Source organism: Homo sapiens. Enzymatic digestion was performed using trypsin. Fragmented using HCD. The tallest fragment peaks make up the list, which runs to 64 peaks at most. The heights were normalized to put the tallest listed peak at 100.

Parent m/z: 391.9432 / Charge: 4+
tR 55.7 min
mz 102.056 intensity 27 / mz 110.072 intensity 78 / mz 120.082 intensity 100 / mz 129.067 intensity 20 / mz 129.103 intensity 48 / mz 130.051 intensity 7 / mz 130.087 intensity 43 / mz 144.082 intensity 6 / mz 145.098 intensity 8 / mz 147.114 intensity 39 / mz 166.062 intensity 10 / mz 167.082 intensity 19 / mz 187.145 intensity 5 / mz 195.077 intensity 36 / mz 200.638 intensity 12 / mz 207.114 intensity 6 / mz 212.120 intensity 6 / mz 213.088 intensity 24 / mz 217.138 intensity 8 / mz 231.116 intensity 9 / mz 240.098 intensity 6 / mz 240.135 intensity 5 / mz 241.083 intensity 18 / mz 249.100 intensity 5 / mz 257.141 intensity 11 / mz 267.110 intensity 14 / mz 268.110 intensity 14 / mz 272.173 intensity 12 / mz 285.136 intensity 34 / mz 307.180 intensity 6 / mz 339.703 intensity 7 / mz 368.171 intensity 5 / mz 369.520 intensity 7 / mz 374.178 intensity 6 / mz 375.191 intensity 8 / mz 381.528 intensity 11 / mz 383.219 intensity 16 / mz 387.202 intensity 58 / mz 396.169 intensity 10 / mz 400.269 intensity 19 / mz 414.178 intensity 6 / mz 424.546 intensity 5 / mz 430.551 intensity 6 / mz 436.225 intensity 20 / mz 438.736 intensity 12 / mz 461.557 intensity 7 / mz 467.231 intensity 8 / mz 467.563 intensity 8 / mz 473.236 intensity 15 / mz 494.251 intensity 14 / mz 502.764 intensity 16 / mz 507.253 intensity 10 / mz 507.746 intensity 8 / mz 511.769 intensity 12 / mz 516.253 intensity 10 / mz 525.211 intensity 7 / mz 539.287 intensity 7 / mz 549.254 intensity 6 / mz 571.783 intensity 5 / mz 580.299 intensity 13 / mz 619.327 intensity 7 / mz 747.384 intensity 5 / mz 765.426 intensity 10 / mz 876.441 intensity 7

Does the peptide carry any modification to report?
The answer is no.

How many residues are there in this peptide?
Residues: 12.

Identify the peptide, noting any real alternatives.
EEFHEQSFRVEK 99%

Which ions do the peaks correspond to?
147.114 [y_1], 339.703 [y_5(2+)], 765.426 [y_6], 383.219 [y_6(2+)], 511.769 [y_8(2+)], 580.299 [y_9(2+)], 387.202 [y_9(3+)], 436.225 [y_10(3+)], 129.103 [y_1-H2O], 130.087 [y_1-NH3], 438.736 [y_7-NH3(2+)], 502.764 [y_8-H2O(2+)], 571.783 [y_9-NH3(2+)], 241.083 [b_2-H2O], 525.211 [b_4-H2O], 102.056 [a_1], 249.100 [internal HE-H2O], 257.141 [internal FH-CO], 267.110 [internal HE], 285.136 [internal FH], 396.169 [internal EFH-H2O], 414.178 [internal EFH], 110.072 [imm H], 120.082 [imm F]

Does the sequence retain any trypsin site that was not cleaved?
1 missed, following R9.

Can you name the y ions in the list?
y1, y5, y6, y8, y9 and y10.